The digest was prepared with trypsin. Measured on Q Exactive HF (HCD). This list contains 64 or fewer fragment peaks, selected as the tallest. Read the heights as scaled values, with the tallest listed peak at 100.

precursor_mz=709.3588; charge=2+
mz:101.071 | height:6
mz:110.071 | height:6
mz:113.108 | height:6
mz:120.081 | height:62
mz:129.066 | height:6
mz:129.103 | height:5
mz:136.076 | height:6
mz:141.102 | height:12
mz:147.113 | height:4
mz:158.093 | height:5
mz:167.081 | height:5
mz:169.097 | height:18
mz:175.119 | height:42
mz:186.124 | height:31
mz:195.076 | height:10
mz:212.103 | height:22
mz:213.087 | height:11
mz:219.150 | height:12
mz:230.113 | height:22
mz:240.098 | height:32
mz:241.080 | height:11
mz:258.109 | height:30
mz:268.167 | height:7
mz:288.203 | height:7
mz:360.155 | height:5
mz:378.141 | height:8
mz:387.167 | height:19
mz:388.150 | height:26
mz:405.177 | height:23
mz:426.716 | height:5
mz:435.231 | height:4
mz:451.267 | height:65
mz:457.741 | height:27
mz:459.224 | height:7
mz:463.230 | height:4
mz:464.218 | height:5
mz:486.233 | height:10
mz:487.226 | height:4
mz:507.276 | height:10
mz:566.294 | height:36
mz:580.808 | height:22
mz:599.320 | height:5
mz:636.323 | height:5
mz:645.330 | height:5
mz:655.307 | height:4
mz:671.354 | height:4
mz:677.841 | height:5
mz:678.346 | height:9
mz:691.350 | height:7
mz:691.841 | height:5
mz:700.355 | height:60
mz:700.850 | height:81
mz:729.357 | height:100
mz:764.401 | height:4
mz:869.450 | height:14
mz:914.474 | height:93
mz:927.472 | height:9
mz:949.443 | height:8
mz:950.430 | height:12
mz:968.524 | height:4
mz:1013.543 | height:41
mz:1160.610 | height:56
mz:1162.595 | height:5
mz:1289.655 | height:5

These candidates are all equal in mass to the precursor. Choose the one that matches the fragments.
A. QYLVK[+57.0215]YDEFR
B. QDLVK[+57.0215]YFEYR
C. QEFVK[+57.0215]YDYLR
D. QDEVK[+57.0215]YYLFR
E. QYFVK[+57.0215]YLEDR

(C)
Series b and y, matched ions: 3 for A, 3 for B, 16 for C, 3 for D and 3 for E.

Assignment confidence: 90%
Fragment ions:
y5 729.36
y6 914.47
precursor-NH3^2 700.85
y3 451.27
immonium F 120.08
precursor-H2O^2 700.36
y8 1160.61
y1 175.12
y7 1013.54
y4 566.29
b2-H2O 240.10
b2 258.11
y6^2 457.74
b3-NH3 388.15
b3 405.18
a2 230.11
y8^2 580.81
b3-H2O 387.17
b7-NH3 950.43
b2-NH3 241.08
y7^2 507.28
b4-H2O 486.23
b7-H2O 949.44
y2 288.20
a1 101.07
immonium Y 136.08
y1-NH3 158.09
y9 1289.66
b6^2 426.72
y9^2 645.33
y9-H2O^2 636.32
b5-H2O 671.35